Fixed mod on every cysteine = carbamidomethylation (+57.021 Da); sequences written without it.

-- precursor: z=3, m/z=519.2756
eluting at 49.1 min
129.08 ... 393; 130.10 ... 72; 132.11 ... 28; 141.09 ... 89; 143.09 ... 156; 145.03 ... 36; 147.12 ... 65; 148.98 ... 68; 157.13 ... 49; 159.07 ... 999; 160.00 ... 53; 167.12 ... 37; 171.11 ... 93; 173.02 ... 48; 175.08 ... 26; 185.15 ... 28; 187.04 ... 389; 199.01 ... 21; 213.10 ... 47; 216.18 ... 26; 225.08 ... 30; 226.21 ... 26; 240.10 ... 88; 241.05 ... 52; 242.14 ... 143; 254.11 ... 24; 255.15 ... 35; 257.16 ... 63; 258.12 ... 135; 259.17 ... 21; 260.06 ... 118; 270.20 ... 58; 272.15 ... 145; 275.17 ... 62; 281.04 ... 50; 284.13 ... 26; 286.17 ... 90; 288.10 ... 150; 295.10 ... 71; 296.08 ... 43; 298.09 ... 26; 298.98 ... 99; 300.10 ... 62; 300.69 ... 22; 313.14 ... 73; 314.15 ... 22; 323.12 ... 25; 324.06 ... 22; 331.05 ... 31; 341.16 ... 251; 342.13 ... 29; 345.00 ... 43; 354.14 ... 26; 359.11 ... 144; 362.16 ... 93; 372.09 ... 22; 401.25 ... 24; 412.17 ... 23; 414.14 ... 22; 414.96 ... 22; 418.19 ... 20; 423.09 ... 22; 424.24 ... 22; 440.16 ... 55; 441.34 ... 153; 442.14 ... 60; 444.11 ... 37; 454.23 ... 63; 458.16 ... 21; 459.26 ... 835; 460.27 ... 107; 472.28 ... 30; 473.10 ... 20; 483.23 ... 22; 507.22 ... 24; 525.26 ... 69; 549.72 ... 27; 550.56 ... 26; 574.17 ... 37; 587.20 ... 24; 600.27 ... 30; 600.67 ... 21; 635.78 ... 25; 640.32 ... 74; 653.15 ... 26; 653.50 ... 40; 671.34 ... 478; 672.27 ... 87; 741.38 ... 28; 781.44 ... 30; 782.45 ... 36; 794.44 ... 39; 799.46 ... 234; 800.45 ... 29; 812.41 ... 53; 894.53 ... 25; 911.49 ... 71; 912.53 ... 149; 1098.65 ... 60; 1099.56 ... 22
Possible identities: {"DAVATWLKPDPSQK": 0.99}
Molecular formula: C70H110N18O22
Calculated monoisotopic mass: 1554.8042 Da
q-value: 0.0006
Residues the ladder does not order: D1-A2, A4-T5, P9-D10
Ions assigned:
y1: 147.12
y2: 275.17
y3: 362.16
y4: 459.26
y6: 671.34
y7: 799.46
y8: 912.53
y9: 1098.65
b2: 187.04
b3: 286.17
b5: 458.16
y1-18: 129.08
y2-18: 257.16
y4-18: 441.34
a3 or y2-17: 258.12
W immonium: 159.07
y4+i: 460.27
y6+i: 672.27
y7+i: 800.45
y9+i: 1099.56

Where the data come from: The digesting enzyme was trypsin. Fragmented using HCD. Fragments were measured at unit resolution, so match them within 0.5 m/z.